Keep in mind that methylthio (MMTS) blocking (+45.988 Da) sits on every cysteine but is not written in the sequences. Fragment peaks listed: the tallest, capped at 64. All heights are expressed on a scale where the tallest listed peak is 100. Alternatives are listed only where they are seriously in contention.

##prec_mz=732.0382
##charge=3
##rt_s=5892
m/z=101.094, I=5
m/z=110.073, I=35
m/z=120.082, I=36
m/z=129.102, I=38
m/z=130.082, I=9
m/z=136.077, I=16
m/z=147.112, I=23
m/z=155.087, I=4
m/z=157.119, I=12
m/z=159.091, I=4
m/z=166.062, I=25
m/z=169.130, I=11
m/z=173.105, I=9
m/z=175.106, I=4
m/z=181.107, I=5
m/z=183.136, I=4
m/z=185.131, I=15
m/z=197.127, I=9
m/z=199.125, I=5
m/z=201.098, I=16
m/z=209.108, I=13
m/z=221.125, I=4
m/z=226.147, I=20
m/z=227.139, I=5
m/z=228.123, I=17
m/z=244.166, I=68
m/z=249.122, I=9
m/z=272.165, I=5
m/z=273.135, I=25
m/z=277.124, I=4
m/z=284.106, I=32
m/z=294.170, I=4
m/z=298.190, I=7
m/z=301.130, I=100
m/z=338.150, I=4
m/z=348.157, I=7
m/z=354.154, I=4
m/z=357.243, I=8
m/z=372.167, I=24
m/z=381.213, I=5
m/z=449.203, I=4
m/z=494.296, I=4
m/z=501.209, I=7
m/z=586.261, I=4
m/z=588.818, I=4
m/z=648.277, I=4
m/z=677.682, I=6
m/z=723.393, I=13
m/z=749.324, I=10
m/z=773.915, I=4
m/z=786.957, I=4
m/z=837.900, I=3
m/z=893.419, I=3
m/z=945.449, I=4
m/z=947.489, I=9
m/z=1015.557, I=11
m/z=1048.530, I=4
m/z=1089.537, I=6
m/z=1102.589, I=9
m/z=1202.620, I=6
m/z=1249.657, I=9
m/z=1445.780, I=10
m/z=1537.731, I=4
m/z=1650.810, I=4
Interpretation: YHAEFTPVFSPERFELPK 99%
PTMs: none
Chemical formula: C105H148N24O28
Share of listed intensity explained: 63%
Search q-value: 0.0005
Precursor neutral mass: 2193.093 Da
Order not shown by the fragments: P7-V8, P11-L16
Peaks accounted for: 147.112: y1 | 244.166: y2 | 1015.557: y8 | 1102.589: y9 | 1249.657: y10 | 1445.780: y12 | 723.393: y12^2 | 773.915: y13^2 | 947.489: y16^2 | 677.682: y17^3 | 301.130: b2 | 372.167: b3 | 501.209: b4 | 648.277: b5 | 749.324: b6 | 945.449: b8 | 129.102: y1-18 | 227.139: y2-17 | 354.154: b3-18 | 273.135: a2 | 197.127: int. PV | 249.122: int. FT | 348.157: int. AEF | 449.203: int. AEFT | 110.073: immonium H | 120.082: immonium F | 136.077: immonium Y

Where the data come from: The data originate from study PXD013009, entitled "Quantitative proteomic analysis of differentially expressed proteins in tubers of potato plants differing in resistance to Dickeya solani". Species: Solanum tuberosum. Sample conditions: material: tuber tissue. Protease: trypsin. Acquisition was done on Q Exactive.